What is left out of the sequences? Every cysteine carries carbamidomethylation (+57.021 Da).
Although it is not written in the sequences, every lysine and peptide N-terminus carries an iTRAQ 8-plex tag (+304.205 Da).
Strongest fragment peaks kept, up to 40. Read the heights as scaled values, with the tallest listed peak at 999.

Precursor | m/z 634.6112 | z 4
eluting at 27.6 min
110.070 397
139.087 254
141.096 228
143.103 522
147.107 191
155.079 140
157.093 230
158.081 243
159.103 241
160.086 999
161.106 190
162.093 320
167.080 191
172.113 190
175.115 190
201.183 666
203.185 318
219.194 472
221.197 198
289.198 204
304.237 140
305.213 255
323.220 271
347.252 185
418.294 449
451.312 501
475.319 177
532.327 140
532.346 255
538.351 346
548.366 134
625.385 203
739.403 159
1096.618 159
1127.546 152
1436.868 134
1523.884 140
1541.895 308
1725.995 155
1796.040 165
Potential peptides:
* LGGPSASLRPLTSPSANSSK 90%
Mods: only the fixed ones
Monoisotopic mass: 2534.4278 Da
Explained intensity: 27%
Bonds covered: 8 of 19
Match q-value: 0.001
From protein: Tether containing UBX domain for GLUT4 (Aspscr1, Q8VBT9)
Location: 267-286
Species: Mus musculus
Peak identities:
451.312  y1+
538.351  y2+
625.385  y3+
418.294  b1+
475.319  b2+
532.346  b3+
1541.895  b13+
1725.995  b15+
1436.868  b12-H2O+
1523.884  b13-H2O+
305.213  tag ion

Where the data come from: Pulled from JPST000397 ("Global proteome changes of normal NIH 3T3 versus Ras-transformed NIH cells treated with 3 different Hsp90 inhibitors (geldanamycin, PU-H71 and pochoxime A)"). Source species: Mus musculus. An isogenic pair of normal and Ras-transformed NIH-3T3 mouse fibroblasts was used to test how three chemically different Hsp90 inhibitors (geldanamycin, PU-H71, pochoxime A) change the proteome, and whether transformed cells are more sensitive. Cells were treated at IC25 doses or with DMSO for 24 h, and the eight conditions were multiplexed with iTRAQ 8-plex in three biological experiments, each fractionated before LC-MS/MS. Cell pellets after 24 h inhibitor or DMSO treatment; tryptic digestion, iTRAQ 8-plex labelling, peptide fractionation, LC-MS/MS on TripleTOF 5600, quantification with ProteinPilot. Recorded for this sample: material: cultured fibroblast cells; time: 24 h treatment; medium: DMEM with 10% fetal bovine serum; mixed in run: normal NIH-3T3 and Ras-transformed NIH-3T3 cells treated with vehicle (DMSO), geldanamycin, PU-H71 or pochoxime A. Proteins were digested with trypsin. The data come from TripleTOF 5600.